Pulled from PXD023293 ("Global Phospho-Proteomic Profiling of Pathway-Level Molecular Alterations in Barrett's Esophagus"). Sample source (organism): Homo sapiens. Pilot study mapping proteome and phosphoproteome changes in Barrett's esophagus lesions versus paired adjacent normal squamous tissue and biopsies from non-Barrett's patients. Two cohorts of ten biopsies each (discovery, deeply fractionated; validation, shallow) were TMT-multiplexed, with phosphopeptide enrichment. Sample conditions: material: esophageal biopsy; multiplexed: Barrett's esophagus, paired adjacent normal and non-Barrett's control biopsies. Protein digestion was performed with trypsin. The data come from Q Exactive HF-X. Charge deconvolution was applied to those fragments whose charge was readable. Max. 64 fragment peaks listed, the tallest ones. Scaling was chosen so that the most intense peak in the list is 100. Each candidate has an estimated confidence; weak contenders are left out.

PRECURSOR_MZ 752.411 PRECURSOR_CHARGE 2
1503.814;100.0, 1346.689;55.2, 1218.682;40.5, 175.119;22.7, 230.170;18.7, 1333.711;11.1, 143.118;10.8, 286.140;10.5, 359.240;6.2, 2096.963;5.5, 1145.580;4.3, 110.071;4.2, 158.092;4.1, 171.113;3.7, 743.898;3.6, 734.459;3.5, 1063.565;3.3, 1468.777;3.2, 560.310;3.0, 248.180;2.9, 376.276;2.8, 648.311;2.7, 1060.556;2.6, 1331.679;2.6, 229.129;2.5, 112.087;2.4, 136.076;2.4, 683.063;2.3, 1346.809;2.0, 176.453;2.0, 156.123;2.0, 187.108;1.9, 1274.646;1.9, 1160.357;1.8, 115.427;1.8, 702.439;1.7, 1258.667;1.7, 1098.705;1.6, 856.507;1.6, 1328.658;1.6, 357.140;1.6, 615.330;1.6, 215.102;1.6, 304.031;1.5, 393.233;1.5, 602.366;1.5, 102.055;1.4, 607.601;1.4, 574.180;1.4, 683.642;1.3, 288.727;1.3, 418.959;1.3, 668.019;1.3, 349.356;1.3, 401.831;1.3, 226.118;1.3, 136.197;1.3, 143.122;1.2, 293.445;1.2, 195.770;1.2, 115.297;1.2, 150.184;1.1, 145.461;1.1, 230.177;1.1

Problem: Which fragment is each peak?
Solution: 175.119 [y1] | 359.240 [y3] | 648.311 [y5] | 560.310 [y7(2+)] | 1218.682 [y8] | 1333.711 [y9] | 171.113 [b2] | 286.140 [b3] | 856.507 [b6] | 1145.580 [b8] | 1258.667 [b9] | 158.092 [y1-NH3] | 229.129 [y2-NH3] | 143.118 [a2] | 743.898 [precursor-NH3(2+)] | 1503.814 [precursor] | 102.055 [immonium E] | 112.087 [immonium R-NH3] | 230.170 [whole tag]

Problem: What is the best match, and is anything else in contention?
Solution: GLDVNK[TMT6plex]C[Carbamidomethyl]EIAR
Reliability: confident, 99%

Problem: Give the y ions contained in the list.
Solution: y1, y3, y5, y7, y8 and y9.

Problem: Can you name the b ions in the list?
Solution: b2, b3, b6, b8 and b9.